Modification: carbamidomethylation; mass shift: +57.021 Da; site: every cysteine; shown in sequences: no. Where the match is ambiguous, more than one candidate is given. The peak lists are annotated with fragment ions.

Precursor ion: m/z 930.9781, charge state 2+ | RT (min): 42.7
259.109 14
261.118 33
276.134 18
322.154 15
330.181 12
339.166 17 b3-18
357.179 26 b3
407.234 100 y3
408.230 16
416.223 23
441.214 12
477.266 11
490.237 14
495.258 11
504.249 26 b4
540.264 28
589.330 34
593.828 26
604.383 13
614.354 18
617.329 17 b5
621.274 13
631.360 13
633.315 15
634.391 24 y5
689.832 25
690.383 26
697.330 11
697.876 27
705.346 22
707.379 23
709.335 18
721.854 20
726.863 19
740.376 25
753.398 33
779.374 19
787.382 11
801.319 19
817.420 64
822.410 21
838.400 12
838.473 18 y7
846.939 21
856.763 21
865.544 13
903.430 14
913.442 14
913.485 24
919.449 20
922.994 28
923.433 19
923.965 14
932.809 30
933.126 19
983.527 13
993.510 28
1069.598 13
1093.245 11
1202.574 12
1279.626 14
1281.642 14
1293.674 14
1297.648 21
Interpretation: DLQFLDFGSGFKVPYK (prob. 90%)
Theoretical neutral mass: 1859.9458 Da
Share of listed intensity explained: 17%
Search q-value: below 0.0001
Precursor neutral mass: 1859.942 Da

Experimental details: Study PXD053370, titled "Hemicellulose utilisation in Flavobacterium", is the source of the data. The sample was obtained from Flavobacterium sp. F52. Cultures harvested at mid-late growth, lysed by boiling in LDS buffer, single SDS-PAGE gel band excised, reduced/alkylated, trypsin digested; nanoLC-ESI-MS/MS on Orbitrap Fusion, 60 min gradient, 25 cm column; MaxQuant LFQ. Sample details: strain: DSM2064 (UW101); material: whole cells; medium: minimal A medium with glucose. For digestion, trypsin was used. Analysis was carried out on Orbitrap Fusion.